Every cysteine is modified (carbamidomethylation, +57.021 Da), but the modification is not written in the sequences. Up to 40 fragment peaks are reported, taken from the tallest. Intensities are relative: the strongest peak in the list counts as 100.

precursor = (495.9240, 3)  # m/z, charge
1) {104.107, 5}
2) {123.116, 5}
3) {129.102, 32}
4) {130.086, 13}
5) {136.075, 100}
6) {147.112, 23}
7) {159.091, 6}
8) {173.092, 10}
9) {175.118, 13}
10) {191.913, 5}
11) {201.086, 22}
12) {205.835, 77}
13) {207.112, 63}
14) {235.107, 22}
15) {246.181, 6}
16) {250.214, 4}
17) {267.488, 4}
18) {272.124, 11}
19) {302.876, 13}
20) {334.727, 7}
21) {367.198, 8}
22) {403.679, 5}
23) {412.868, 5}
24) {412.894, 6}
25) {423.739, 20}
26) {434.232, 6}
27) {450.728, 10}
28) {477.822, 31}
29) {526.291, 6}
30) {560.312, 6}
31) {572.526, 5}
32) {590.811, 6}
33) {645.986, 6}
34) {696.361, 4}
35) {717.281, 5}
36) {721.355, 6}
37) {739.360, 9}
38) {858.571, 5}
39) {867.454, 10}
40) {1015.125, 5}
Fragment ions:
147.112 → y1
246.181 → y2
739.360 → y6
867.454 → y7
434.232 → y7++
526.291 → y9++
590.811 → y10++
235.107 → b2
129.102 → y1-H2O
130.086 → y1-NH3
721.355 → y6-H2O
207.112 → a2
173.092 → AE-CO internal
201.086 → AE internal
272.124 → AEA internal
136.075 → immonium Y
Proposed peptide: AYAEALKENSYVK (99%)
Mods: none | Precursor mass error: -0.6 ppm | Source protein: Tropomodulin-1 (Tmod1, P49813) | Protein positions: 215-227 | Protein's organism: Mus musculus | Observed mass: 1484.750 Da | Residues the ladder does not order: A1-Y2, A5-L6, E8-Y11

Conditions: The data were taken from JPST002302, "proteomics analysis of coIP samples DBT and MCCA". In terms of species, the sample is from Mus musculus. Conditions of this sample: genotype: wild type; treatment: IgG control pull-down. Digestion: trypsin. The peptide ions were fragmented by HCD; the mass spectrometer was Q Exactive.